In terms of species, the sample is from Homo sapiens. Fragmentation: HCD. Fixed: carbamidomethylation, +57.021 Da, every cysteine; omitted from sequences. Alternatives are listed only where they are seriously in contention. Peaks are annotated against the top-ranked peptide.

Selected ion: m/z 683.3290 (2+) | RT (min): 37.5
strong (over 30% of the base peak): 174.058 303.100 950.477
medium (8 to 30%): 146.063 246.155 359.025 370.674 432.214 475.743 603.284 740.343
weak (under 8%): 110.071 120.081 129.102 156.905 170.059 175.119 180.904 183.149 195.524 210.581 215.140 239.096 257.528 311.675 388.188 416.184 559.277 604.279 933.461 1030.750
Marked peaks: {"y1+ +R": 175.12, "y2+ +A": 246.16, "y6+": 603.28, "y7+ +H": 740.34, "y7++": 370.67, "y9+ +PI": 950.48, "y9++": 475.74, "b1+ +[+42.0106]-M": 174.06, "b2+ +E": 303.10, "b3+ +I": 416.18, "a1+": 146.06, "a3+": 388.19, "immonium H": 110.07}
Candidates: {"[+42.0106]-MEIPIHGNGEAR": "99%"}
Modified residues: acetylation on the N-terminus
Chemical formula: C57H92N18O19S
Theoretical neutral mass: 1364.6507 Da
Mass error: -5.3 ppm
Observed mass: 1364.643 Da